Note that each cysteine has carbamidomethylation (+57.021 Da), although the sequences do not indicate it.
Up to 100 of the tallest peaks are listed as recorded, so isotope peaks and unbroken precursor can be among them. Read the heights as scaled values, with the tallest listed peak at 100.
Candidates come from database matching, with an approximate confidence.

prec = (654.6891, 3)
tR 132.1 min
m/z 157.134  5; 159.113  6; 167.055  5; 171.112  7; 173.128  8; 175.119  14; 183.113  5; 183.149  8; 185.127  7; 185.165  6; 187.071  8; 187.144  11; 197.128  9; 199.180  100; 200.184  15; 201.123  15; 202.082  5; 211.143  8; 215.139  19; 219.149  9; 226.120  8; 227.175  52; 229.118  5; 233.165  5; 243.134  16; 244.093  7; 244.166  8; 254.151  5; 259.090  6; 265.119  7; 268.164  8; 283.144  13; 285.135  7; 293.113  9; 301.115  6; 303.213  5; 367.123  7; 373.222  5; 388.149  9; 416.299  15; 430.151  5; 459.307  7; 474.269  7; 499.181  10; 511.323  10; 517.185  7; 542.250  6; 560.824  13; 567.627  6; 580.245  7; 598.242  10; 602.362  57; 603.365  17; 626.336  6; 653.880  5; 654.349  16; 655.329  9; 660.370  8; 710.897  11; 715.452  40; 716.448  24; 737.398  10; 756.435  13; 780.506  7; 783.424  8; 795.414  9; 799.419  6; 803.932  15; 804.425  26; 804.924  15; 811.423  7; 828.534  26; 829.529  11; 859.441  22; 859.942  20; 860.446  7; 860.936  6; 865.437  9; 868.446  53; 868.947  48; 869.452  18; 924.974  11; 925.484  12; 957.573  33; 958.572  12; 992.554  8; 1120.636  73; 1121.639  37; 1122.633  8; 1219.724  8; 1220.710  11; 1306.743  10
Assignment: LLEGENSVYEILGEIRK - 99%
Mods: none
Formula: C87H144N22O29
Calculated mass: 1961.0470 Da
Mass error: -0.8 ppm
Matched intensity: 64%
Source protein: DNA repair protein RecN (recN, O66834)
Species: Aquifex aeolicus
Residues whose order the peaks leave open: G4-E5, G13-E14, R16-K17
Peaks accounted for: [(199.180, "a2"), (1120.636, "y9"), (602.362, "y5"), (868.446, "y15^2"), (227.175, "b2"), (868.947, "y15^2 M+1"), (715.452, "y6"), (1121.639, "y9 M+1"), (957.573, "y8"), (828.534, "y7"), (859.441, "y15-H2O^2"), (859.942, "y15-H2O^2 M+1"), (215.139, "internal LE-CO"), (869.452, "y15^2 M+2"), (603.365, "y5 M+1"), (243.134, "internal LE"), (803.932, "y14^2"), (200.184, "a2 M+1"), (416.299, "y3"), (560.824, "y9^2"), (958.572, "y8 M+1"), (925.484, "y16^2 M+1"), (710.897, "y12^2"), (924.974, "y16^2"), (1306.743, "y11"), (293.113, "internal YE"), (388.149, "internal GENS"), (795.414, "y14-NH3^2"), (1122.633, "y9 M+2"), (1219.724, "y10"), (187.071, "internal EG"), (171.112, "internal LG"), (860.446, "y15-H2O^2 M+2"), (265.119, "internal YE-CO"), (244.093, "internal EN"), (301.115, "internal GEN"), (202.082, "internal NS"), (303.213, "y2")]

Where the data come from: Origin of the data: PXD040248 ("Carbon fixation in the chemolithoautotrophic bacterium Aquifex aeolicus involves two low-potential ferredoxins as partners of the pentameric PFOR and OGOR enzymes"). The origin of the sample is Aquifex aeolicus. Cells lysed, total soluble and membrane proteins solubilised in 5% SDS, trypsin digested on S-Trap micro columns; nano-LC C18 (EASY-spray) on Q Exactive Plus, top-10 data-dependent acquisition, Proteome Discoverer/Sequest search. The digest was prepared with trypsin. The peptide ions were fragmented by HCD.